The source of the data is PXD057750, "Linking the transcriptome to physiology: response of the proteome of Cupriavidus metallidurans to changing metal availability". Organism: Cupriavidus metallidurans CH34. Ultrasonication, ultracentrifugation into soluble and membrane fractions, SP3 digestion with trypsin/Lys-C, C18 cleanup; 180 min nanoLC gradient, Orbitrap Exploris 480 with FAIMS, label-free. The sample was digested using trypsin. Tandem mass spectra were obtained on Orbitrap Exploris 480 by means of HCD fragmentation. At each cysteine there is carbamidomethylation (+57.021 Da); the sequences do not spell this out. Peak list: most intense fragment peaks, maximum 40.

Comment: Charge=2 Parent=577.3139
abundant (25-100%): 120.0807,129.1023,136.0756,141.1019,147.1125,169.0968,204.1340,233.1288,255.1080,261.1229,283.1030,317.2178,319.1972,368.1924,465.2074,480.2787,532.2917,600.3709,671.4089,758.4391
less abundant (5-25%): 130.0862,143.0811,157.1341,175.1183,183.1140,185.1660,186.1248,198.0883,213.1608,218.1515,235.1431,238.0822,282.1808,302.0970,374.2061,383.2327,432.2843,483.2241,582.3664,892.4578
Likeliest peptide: (pyro)-QGGGLSAPALTAK
Match confidence: 0.99
Close rivals: nothing close
Modified residues: cyclisation to pyroglutamate on the N-terminus
Chemical formula: C50H84N14O17
Monoisotopic mass: 1152.6139 Da
Error: -0.6 ppm
Share of listed intensity explained: 39%
Cleavages seen: 8 of 12
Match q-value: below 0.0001
Protein match: Pyruvate kinase (pykA1, Q1LR38)
Taxon: Cupriavidus metallidurans
Measured neutral mass: 1152.613 Da
Stretches of unproven order: Q1-G4, P8-A9
Peak annotations: 758.44: y8, 600.37: y6, 283.10: b4, 129.10: y1-H2O, 319.20: y3, 255.11: a4, 671.41: y7, 147.11: y1, 465.21: b6-H2O, 282.18: int(PAL), 130.09: y1-NH3, 483.22: b6, 218.15: y2, 198.09: a3, 582.37: y6-H2O, 432.28: y4